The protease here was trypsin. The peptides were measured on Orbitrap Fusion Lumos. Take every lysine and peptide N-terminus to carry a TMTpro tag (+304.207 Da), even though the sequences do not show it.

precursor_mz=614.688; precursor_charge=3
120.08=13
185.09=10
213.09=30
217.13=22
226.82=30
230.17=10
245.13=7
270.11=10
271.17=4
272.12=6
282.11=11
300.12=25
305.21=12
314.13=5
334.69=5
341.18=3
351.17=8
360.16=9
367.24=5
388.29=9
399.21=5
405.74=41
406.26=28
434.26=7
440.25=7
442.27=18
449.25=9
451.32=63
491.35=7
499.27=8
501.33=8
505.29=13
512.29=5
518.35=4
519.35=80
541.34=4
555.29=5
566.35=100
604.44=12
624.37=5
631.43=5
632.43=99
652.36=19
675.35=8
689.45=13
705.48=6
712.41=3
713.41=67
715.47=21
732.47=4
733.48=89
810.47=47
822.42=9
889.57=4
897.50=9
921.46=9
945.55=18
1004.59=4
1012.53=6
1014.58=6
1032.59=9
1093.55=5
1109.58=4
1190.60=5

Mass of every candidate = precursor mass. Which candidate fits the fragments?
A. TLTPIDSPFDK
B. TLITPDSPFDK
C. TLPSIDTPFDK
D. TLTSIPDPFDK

It's B: TLITPDSPFDK. Matched b and y ions by option: 12 for A, 16 for B, 8 for C and 8 for D.

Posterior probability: 0.99
Peak labels: 566.35: y2; 632.43: b3; 733.48: b4; 519.35: b2; 713.41: y3; 451.32: y1; 810.47: y4; 405.74: y4^2; 213.09: int(PD); 406.26: b1; 300.12: int(PDS); 217.13: int(PF-CO); 715.47: b4-H2O; 945.55: b6; 120.08: Imm-F; 305.21: intact tag; 604.44: a3; 282.11: int(PDS-H2O); 185.09: int(SP); 360.16: int(PFD); 1032.59: b7; 449.25: y5^2; 897.50: y5; 501.33: b2-H2O; 440.25: y5-H2O^2; 491.35: a2; 245.13: int(PF); 1012.53: y6; 1014.58: b7-H2O; 705.48: a4; 555.29: y7^2; 314.13: int(TPD); 1004.59: a7; 1109.58: y7
Looks chimeric with: EAFPGDVFYLHSR (3+), giving 399.21: y3; 505.29: b2; 512.29: y4; 652.36: b3; 675.35: y5; 822.42: y6; 921.46: b6; 1093.55: y9; 1190.60: y10